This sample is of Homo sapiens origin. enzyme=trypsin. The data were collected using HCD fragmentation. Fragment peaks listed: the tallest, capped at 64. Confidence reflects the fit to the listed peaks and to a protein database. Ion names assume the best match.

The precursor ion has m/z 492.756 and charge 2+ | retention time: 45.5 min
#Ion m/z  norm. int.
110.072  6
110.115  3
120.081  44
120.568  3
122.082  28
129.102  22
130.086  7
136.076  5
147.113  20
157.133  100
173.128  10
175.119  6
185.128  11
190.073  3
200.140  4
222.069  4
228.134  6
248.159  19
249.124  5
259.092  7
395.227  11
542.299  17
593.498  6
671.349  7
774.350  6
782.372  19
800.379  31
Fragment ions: F immonium 120.081, y1-H2O 129.102, y1-NH3 130.086, y1 147.113, a2 157.133, b2 185.128, y2 248.159, internal-FT 249.124, internal-EE 259.092, y3 395.227, y4 542.299, y5 671.349, y6-H2O 782.372, y6 800.379
Suggested sequence: AIEEFFTK
Estimated confidence: 99%
Modifications: none; Molecular formula: C47H69N9O14; Theoretical neutral mass: 983.4964 Da